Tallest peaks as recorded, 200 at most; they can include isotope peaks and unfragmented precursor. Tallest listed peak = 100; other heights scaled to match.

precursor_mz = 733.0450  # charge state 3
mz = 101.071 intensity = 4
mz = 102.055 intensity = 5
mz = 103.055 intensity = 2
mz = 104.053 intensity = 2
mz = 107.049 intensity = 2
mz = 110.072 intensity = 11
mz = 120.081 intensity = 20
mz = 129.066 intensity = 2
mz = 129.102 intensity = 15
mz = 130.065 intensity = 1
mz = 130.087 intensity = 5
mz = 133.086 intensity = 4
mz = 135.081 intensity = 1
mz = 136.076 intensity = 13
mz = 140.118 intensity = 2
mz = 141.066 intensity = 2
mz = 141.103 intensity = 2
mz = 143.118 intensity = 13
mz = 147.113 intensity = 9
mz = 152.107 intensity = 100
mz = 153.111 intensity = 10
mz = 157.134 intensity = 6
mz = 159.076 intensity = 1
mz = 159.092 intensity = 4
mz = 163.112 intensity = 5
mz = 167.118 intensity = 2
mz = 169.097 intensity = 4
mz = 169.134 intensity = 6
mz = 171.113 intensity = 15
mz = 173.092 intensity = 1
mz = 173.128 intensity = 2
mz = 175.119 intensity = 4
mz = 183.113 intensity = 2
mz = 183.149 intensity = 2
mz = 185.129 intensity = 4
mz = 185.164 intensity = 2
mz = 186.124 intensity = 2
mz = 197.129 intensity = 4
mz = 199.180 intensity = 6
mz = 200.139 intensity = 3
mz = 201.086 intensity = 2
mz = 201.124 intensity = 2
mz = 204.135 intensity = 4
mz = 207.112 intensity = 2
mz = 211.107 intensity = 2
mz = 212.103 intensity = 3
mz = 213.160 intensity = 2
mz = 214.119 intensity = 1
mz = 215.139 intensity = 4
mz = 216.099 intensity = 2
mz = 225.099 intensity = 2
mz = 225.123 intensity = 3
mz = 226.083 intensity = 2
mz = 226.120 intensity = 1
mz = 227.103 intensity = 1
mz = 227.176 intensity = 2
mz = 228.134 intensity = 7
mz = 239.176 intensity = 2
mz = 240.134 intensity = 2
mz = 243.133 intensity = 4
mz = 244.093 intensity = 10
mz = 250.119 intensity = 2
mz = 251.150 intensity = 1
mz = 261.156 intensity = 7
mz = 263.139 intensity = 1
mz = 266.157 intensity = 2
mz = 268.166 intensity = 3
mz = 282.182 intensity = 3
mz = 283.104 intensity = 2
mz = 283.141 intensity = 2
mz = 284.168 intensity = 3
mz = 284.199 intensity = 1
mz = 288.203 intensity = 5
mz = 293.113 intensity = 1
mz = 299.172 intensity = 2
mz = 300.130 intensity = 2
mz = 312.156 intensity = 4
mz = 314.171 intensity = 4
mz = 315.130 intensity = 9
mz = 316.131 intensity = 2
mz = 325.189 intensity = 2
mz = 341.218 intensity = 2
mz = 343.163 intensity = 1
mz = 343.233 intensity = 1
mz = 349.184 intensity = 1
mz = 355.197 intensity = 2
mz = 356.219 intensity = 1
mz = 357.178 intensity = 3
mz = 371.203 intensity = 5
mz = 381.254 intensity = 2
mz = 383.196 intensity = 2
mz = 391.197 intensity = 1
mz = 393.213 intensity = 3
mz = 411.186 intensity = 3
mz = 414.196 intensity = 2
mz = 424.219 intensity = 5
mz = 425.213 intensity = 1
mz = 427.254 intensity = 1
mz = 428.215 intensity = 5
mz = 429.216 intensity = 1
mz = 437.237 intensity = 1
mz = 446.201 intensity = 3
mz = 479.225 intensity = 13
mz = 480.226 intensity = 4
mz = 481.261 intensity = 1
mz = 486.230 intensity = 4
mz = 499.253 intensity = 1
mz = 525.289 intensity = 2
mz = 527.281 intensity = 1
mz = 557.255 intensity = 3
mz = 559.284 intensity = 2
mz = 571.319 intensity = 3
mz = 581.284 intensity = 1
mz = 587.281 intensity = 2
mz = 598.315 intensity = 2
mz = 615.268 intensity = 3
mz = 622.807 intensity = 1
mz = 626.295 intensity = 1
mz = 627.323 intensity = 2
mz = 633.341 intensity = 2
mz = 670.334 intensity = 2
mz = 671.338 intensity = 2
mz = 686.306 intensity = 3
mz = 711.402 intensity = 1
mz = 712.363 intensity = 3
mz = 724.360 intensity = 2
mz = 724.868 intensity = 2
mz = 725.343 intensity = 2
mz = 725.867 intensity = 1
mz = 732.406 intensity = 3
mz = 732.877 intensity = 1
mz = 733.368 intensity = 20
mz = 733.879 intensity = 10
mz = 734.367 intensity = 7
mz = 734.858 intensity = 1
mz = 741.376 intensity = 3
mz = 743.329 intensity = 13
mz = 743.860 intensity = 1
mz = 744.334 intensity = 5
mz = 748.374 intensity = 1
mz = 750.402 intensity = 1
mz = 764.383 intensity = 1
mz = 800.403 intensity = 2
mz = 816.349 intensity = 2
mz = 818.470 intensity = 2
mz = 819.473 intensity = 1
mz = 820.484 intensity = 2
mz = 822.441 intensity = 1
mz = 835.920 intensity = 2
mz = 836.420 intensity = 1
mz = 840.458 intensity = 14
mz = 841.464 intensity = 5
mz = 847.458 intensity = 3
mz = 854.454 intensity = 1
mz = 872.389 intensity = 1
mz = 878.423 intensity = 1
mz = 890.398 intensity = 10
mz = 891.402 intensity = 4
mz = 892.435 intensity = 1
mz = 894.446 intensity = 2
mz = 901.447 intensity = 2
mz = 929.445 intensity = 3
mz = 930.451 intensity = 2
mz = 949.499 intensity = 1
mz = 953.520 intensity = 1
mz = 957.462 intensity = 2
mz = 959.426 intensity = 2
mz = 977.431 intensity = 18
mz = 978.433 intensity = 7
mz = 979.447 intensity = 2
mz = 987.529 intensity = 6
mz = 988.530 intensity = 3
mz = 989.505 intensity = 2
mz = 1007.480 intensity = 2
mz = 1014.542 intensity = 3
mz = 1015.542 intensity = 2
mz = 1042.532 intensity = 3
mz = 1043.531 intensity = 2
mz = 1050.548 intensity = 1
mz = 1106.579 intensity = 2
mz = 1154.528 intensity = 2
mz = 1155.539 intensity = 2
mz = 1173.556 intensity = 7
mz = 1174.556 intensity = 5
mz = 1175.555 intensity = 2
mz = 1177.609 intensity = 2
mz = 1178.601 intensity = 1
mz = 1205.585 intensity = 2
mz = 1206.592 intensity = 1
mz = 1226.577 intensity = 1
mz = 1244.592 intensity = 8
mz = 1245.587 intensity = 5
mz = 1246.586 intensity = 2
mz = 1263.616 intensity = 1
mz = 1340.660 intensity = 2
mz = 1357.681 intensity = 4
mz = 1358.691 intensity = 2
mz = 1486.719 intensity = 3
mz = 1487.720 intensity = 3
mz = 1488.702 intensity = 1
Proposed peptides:
* VAINEAIELAK(+68.03)SFGAEDSHK: confident
PTMs: crotonylation on K11; Formula: C97H153N25O33; Precursor mass error: +3.1 ppm; Bonds covered: 17 of 19; From protein: Transcription antitermination protein NusB (nusB, P0A782); Protein's organism: Escherichia coli
Explained peaks: [(102.055, "imm. E"), (110.072, "imm. H"), (120.081, "imm. F"), (129.102, "y1-H2O+"), (130.087, "y1-NH3+"), (143.118, "a2+"), (147.113, "y1+"), (171.113, "b2+"), (284.168, "y2+"), (284.199, "b3+"), (299.172, "internal AIN"), (314.171, "internal EAI"), (315.130, "internal NEA"), (316.131, "internal NEA iso1"), (355.197, "internal AK(+68.03)S"), (356.219, "internal IEL"), (357.178, "internal INE"), (371.203, "y3+"), (427.254, "internal AIEL"), (428.215, "internal AINE"), (429.216, "internal AINE iso1"), (486.230, "y4+"), (527.281, "b5+"), (581.284, "b6-NH3+"), (587.281, "y10++"), (598.315, "b6+"), (615.268, "y5+"), (622.807, "y11++"), (670.334, "y12-H2O++"), (686.306, "y6+"), (711.402, "b7+"), (734.858, "y13-H2O++"), (743.329, "y7+"), (743.860, "y13++"), (744.334, "y7+ iso1"), (800.403, "y14++"), (822.441, "b8-H2O+"), (835.920, "y15++"), (836.420, "y15++ iso1"), (840.458, "b8+"), (841.464, "b8+ iso1"), (872.389, "y8-H2O+"), (890.398, "y8+"), (891.402, "y8+ iso1"), (953.520, "b9+"), (957.462, "b18++"), (959.426, "y9-H2O+"), (977.431, "y9+"), (978.433, "y9+ iso1"), (1155.539, "y10-H2O+"), (1173.556, "y10+"), (1174.556, "y10+ iso1"), (1175.555, "y10+ iso2"), (1226.577, "y11-H2O+"), (1244.592, "y11+"), (1245.587, "y11+ iso1"), (1246.586, "y11+ iso2"), (1340.660, "y12-NH3+"), (1357.681, "y12+"), (1358.691, "y12+ iso1"), (1486.719, "y13+"), (1487.720, "y13+ iso1")]

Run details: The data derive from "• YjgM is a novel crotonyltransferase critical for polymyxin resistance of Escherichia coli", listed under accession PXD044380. The sample was sourced from Escherichia coli. Conditions of this sample: material: whole-cell protein; genotype: wild type; extract: crotonyl-lysine peptide enrichment. Digestion protease: trypsin. Acquired on Q Exactive with HCD.